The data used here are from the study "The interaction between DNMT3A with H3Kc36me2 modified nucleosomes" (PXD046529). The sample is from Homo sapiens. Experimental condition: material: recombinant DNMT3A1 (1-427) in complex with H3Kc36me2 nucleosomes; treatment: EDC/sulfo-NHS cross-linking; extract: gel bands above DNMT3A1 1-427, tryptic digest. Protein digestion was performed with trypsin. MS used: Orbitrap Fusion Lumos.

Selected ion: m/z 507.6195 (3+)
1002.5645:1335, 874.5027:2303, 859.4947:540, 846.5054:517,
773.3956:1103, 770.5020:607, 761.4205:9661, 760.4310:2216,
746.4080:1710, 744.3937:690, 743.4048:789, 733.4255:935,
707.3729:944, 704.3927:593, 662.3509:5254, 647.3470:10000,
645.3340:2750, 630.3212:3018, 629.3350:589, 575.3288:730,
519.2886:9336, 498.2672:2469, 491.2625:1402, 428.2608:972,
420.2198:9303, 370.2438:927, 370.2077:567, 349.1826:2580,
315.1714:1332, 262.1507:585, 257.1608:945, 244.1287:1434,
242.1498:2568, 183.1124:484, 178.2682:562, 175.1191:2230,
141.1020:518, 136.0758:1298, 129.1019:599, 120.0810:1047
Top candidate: K[Carbamidomethyl]AIYEVLQVASSR - unlikely, 30%; [Carbamidomethyl]-KAIYEVLQVASSR - unlikely, 30%
Too few site-determining ions to place the modification firmly.
Precursor neutral mass: 1519.837 Da
Peak assignments (best match):
mz,ion
120.0810,b2-H2O++
136.0758,imm Y
175.1191,y1
242.1498,LQ internal
257.1608,b2
262.1507,y2
315.1714,y6-H2O++
349.1826,y3
370.2438,b3
420.2198,y4
519.2886,y5
629.3350,y6-H2O
630.3212,y6-NH3
647.3470,y6
662.3509,b5
733.4255,a6
743.4048,b6-H2O
744.3937,b6-NH3
760.4310,y7
761.4205,b6
846.5054,a7
859.4947,y8
874.5027,b7
1002.5645,b8